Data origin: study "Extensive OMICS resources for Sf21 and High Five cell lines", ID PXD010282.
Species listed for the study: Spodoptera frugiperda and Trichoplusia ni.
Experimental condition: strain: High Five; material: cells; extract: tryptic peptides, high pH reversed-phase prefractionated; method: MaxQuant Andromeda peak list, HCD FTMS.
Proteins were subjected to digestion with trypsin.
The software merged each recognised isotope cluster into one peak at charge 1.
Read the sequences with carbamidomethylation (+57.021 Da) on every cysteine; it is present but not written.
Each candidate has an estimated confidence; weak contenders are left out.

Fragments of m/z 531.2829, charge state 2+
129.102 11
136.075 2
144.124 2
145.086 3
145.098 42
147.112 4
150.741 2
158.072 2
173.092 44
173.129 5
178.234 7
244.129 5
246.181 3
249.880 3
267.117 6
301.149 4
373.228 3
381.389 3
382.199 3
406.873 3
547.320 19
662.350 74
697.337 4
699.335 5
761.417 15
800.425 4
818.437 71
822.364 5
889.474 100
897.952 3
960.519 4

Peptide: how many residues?
Residues: 11.

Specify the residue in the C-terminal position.
R (arginine).

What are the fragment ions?
547.320 -> y5 | 662.350 -> y6 +D | 761.417 -> y7 +V | 818.437 -> y8 +G | 889.474 -> y9 +A | 960.519 -> y10 +A | 173.092 -> b2 +TA | 244.129 -> b3 +A | 301.149 -> b4 +G | 800.425 -> y8-18 | 145.098 -> a2

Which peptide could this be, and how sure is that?
TAAGVDSTLAR (very strong, 99%)

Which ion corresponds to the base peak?
m/z 889.474 corresponds to y9, i.e. the last 9 residues (AGVDSTLAR), charge 1+.

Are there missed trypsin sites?
It has none.